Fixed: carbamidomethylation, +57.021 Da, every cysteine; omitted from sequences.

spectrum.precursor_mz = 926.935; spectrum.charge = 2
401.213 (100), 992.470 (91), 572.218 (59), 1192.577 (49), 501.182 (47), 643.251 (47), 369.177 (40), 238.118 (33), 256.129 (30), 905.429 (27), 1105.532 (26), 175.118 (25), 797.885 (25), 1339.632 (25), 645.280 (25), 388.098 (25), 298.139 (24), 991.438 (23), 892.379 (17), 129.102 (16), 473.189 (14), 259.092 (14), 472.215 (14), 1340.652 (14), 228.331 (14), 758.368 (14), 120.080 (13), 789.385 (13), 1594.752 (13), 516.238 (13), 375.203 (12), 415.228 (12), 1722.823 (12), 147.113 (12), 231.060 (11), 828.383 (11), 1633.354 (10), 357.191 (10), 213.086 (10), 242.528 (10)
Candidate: EEPGTFSISFIEDPER 0.99
Explained intensity: 55%
Source protein: Pleckstrin homology domain-containing family J member 1 (PLEKHJ1, Q9NW61)
Residues: 69-84
Taxon: Homo sapiens
Residues whose order the peaks leave open: P3-T5, P14-E15
Ions assigned:
401.213: y3+
992.470: y8+
1192.577: y10+
238.118: PGT-H2O internal
256.129: PGT internal
905.429: y7+
1105.532: y9+
175.118: y1+
797.885: y14++
1339.632: y11+
645.280: y5+
259.092: b2+
758.368: y6+
120.080: imm F
789.385: y14-NH3++
1594.752: y14+
516.238: y4+
213.086: DP internal

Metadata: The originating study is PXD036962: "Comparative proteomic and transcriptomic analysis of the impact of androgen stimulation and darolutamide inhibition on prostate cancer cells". The biological source of the sample is Homo sapiens. Sample details: strain: VCaP; material: prostate cancer cell line. The enzyme used for digestion was trypsin. Fragmentation by HCD; spectra measured on Q Exactive Plus.